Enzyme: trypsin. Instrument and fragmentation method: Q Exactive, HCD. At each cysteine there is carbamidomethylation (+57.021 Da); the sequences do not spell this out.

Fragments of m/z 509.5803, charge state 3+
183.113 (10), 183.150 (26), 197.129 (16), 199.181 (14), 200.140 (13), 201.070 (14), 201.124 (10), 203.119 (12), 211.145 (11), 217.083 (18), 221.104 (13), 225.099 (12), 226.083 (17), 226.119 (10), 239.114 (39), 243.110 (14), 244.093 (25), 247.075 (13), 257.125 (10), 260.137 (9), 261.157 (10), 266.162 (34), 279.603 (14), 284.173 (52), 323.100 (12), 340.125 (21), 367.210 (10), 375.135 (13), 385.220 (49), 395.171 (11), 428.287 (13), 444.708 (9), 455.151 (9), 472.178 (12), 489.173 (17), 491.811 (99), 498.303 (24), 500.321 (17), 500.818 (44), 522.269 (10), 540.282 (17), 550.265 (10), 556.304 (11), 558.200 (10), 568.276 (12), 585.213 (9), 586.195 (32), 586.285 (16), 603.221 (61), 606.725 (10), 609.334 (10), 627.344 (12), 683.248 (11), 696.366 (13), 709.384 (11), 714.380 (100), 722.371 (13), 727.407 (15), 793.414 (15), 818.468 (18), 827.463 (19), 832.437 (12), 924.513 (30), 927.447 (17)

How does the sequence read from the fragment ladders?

The precursor ion (m/z 509.5803, charge 3+) has a neutral mass of 1525.719 Da.

y ions in order from the C-terminus, measured from water plus a proton (19.018):
y2 284.173: +265.155 = possibly H + K (order not shown)
y3 385.220: +101.047 = T
y4 498.303: +113.083 = L/I
y5 627.344: +129.041 = E
y6 714.380: +87.036 = S
y7 827.463: +113.083 = L/I
y8 924.513: +97.050 = P
Final y -> MH+: 602.21 = a gap, left open

b series read N-terminus first; origin at a proton (1.007):
b2 247.075: +246.068 = possibly D + M (order not shown)
b3 375.135: +128.060 = Q
b4 489.173: +114.038 = N
b5 603.221: +114.048 = N

From these steps alone: (246.068 Da)QNNPLSELT(265.155 Da). Each L may be isoleucine.

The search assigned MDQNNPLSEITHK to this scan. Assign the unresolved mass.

- MD: calculated 246.067, observed 246.068
- HK: calculated 265.154, observed 265.155
Peptide mass: 1525.719 Da (calculated).

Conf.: 99%
Ion assignments:
- 714.380: y6
- 603.221: b5
- 284.173: y2
- 385.220: y3
- 266.162: y2-H2O
- 586.195: b5-NH3
- 924.513: y8
- 498.303: y4
- 827.463: y7
- 489.173: b4
- 696.366: y6-H2O
- 375.135: b3
- 247.075: b2
- 472.178: DQNN internal
- 627.344: y5
- 683.248: b6-NH3
- 609.334: y5-H2O
- 367.210: y3-H2O
- 585.213: b5-H2O